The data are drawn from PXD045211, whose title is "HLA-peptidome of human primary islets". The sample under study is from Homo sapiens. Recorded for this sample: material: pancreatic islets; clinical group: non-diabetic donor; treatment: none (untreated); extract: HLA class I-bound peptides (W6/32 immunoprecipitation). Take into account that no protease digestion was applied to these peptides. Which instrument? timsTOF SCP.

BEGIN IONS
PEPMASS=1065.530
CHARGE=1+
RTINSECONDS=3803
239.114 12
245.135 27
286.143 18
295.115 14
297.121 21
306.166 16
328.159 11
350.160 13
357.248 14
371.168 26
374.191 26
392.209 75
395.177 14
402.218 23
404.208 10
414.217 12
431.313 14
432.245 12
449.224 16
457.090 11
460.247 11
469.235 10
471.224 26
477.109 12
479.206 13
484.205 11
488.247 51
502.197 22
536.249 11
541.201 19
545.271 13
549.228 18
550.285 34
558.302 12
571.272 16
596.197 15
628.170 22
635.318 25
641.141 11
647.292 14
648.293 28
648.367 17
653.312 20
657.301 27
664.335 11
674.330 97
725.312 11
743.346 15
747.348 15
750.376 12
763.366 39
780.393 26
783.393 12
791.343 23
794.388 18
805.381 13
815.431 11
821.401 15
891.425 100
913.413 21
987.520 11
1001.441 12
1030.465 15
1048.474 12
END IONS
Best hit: MLFWGQQGV
Confidence in the match: 99%
Other contenders: nothing close
PTMs: none | Calculated mass: 1064.5113 Da | Explained intensity: 38% | Bonds covered: 6 of 8 | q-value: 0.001 | Source protein: Protein sel-1 homolog 3 (SEL1L3, Q68CR1) | Residues: 698-706 | Neutral mass: 1064.523 Da | Stretches of unproven order: M1-L2, G8-V9
Ions assigned:
y5: 488.247
y6: 674.330
y7: 821.401
b2: 245.135
b3: 392.209
b5: 635.318
b6: 763.366
b7: 891.425
y5-17: 471.224
y6-17: 657.301
GQQG internal: 371.168